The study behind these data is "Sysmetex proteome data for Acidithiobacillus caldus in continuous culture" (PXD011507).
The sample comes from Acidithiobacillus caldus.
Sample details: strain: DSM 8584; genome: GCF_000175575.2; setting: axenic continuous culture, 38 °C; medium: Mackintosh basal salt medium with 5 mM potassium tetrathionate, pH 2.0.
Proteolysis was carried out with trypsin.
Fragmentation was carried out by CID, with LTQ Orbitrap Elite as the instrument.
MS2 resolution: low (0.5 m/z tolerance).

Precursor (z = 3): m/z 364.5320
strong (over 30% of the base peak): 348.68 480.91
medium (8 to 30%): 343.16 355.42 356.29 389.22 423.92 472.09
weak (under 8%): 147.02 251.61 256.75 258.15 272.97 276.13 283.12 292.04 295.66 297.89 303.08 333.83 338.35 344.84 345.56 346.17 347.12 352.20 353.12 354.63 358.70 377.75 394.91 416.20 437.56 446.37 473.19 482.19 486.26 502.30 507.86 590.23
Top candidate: MNKSELIEK - 99%
PTMs: none
Elemental formula: C46H82N12O16S
Monoisotopic mass: 1090.5692 Da
Error: +4.5 ppm
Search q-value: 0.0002
Protein's organism: Acidithiobacillus caldus
Observed mass: 1090.574 Da
Order not shown by the fragments: K3-E5
What each peak is:
y1 147.02
y2 276.13
b5(2+) 295.66
b6-H2O(2+) 343.16
a3 346.17
b6(2+) 352.20
y3 389.22
y7(2+) 423.92
y8-H2O(2+) or y8-NH3(2+) 472.09
y8(2+) 480.91
y4 502.30
b5 590.23